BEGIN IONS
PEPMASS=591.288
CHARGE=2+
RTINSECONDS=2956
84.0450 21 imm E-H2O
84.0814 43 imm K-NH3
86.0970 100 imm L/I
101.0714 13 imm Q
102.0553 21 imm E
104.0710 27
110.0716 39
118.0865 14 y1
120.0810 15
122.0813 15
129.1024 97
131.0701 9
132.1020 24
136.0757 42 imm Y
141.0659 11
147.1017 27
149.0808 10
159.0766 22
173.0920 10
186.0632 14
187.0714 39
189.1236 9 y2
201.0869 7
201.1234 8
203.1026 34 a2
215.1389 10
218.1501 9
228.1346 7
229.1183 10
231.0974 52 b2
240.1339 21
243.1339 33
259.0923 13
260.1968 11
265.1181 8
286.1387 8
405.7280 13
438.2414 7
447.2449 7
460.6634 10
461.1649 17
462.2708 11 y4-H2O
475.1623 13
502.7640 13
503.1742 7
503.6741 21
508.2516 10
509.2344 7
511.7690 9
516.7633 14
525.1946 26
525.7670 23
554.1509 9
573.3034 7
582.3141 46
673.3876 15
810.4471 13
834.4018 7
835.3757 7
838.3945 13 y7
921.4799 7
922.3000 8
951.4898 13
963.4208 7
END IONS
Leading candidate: TEIDQDKYAV
Posterior probability: 0.90
Formula: C51H80N12O20
Measured neutral mass: 1180.561 Da

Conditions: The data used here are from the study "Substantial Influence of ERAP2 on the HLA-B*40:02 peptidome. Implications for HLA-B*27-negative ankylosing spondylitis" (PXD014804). Derived from Homo sapiens. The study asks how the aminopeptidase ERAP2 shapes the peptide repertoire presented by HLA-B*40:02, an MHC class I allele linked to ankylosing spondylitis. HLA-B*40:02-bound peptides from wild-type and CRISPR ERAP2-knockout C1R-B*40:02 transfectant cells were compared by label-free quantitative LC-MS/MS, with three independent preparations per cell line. The sample: strain: HMy2.C1R transfected with HLA-B*40:02; material: B lymphoblastoid cells; extract: HLA class I-bound peptides (W6/32 immunoaffinity, acid elution). Keep in mind that nobody digested this sample with a protease before measuring it. Run on Q Exactive, fragmented with HCD.